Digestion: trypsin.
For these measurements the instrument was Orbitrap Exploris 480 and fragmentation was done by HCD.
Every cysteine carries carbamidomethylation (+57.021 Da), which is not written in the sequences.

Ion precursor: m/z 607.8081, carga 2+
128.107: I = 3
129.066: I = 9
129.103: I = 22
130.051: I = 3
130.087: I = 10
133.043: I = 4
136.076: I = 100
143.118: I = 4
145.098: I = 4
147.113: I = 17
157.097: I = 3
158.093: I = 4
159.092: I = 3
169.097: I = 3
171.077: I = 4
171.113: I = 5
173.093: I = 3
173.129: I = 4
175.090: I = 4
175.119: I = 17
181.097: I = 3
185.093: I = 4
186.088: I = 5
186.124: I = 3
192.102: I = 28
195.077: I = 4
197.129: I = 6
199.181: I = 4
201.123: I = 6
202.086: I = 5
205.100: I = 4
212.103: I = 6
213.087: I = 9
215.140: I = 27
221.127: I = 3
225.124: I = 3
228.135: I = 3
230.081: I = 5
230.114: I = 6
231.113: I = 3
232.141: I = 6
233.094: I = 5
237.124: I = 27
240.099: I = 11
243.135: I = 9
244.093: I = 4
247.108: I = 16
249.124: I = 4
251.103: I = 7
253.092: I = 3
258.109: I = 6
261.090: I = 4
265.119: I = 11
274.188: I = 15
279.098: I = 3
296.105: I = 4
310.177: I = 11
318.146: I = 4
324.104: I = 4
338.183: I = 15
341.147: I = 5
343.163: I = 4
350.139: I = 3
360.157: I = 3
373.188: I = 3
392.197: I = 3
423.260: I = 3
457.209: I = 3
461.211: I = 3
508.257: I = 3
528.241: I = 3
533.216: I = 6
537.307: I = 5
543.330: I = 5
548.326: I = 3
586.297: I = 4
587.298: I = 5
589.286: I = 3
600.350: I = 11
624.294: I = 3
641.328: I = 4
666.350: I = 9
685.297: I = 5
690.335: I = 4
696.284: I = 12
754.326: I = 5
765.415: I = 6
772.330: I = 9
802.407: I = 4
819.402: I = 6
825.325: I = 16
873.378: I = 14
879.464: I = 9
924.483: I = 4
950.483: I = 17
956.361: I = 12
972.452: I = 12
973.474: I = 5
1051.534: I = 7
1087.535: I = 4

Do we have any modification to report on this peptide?
No modification to report.

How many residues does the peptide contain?
10 residues.

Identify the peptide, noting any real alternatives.
YTANVENIYK [very strong]

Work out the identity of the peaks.
147.113 [y1], 310.177 [y2], 423.260 [y3], 537.307 [y4], 666.350 [y5], 765.415 [y6], 879.464 [y7], 950.483 [y8], 1051.534 [y9], 265.119 [b2], 129.103 [y1-H2O], 130.087 [y1-NH3], 247.108 [b2-H2O], 318.146 [b3-H2O], 237.124 [a2], 343.163 [internal NVE], 457.209 [internal NVEN], 136.076 [imm(Y)]
Another precursor seems to contribute: EIVTSTMDYR (2+), giving 175.119 [y1], 243.135 [b2], 338.183 [y2], 685.297 [y5], 772.330 [y6], 873.378 [y7], 972.452 [y8]